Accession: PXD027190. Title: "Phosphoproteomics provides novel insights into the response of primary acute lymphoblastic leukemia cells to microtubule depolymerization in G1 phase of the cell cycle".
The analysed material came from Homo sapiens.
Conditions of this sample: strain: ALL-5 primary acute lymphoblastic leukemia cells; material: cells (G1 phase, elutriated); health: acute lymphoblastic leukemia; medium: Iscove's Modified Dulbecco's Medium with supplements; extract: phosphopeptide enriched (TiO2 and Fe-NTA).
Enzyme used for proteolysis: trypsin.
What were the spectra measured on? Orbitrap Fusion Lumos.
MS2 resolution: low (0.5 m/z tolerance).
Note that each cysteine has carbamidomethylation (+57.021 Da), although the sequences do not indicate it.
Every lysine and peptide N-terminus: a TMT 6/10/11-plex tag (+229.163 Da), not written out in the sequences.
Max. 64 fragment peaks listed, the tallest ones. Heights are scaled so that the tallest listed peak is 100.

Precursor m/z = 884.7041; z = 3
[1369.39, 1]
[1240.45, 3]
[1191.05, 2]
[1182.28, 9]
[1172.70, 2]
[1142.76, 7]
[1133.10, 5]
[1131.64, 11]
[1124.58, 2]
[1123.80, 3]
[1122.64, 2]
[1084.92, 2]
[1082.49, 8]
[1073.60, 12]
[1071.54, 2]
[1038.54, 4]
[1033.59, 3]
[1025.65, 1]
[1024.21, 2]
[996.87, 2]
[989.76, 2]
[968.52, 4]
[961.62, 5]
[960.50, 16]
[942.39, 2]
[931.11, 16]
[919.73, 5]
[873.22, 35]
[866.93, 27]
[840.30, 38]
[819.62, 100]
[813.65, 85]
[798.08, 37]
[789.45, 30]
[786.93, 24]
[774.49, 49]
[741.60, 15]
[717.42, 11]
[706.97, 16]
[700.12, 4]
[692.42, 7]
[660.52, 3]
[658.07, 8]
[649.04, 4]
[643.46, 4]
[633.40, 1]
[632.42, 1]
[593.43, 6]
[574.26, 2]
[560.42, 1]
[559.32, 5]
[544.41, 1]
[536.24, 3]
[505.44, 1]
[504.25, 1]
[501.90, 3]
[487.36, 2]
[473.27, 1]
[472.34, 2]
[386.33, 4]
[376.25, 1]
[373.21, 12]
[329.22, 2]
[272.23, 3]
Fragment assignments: y2 272.23, y3 373.21, y4 472.34, y5 559.32, y7 717.42, y8 774.49, y10 960.50, y11 1073.60, y12 1240.45, b1 386.33, b2 487.36, b6++ 501.90, b9++ 706.97, b14++ 968.52, y12-H3PO4 1142.76, y20-H3PO4++ 1084.92, b7-H3PO4 1071.54, b7-H3PO4++ 536.24, b8-H3PO4++ 593.43, b9-H3PO4++ 658.07, b10-H3PO4++ 741.60, b11-H3PO4++ 798.08, b13-H2O++ 931.11, b16-H2O++ 1038.54, b18-H2O++ 1131.64, b19-H2O++ or b19-NH3++ 1182.28, y5 isotope 560.42, y10 isotope 961.62
Leading candidate: RTSST[+79.9663]CS[+79.9663]NES[+79.9663]LSVGGTSVTPR (confidence 30%); alternatively RTS[+79.9663]S[+79.9663]TCSNES[+79.9663]LSVGGTSVTPR (confidence 20%); alternatively RTSS[+79.9663]TCS[+79.9663]NES[+79.9663]LSVGGTSVTPR (confidence 15%); alternatively RTSS[+79.9663]T[+79.9663]CSNES[+79.9663]LSVGGTSVTPR (confidence 10%); alternatively none of these (confidence 25%)
The doubt is over which residue is modified.
Measured neutral mass: 2651.090 Da